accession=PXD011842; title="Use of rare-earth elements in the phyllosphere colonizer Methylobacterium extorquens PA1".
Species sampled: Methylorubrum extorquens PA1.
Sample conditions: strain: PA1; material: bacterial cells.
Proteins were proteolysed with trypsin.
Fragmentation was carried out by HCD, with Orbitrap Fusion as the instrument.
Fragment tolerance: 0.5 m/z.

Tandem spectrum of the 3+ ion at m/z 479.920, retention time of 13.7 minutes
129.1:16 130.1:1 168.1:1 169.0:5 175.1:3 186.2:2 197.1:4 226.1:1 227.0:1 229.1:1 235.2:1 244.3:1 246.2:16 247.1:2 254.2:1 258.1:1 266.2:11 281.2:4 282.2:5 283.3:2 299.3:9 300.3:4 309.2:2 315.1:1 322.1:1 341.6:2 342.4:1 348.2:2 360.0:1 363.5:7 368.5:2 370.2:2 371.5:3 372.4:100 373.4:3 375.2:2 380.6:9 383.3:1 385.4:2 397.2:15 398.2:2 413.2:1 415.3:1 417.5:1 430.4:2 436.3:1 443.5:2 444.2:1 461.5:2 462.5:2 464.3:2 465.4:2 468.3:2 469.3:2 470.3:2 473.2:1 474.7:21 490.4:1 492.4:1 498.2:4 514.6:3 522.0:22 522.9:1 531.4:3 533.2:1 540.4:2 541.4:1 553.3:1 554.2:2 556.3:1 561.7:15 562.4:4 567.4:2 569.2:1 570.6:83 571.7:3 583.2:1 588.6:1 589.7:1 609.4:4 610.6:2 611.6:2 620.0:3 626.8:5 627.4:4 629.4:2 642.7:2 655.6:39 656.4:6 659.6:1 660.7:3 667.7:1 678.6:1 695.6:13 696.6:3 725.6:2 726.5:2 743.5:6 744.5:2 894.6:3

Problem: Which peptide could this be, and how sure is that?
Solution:
1. KGLPPSDPDREAR	99%

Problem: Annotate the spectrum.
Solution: y6++ = 372.4; y10++ = 570.6; y12++ = 655.6; y9++ = 522.0; y2 = 246.2; b8++ = 397.2; y10-H2O++ or y10-NH3++ = 561.7; b7 = 695.6; y4++ = 266.2; b3 = 299.3; y10+++ = 380.6; y6 = 743.5; y11++ = 626.8; y4 = 531.4; y1 = 175.1; b7 iso1 = 696.6; y6 iso1 = 744.5

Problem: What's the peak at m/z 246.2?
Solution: m/z 246.2 is assigned as y2, that is, the last 2 residues (AR), charge 1+.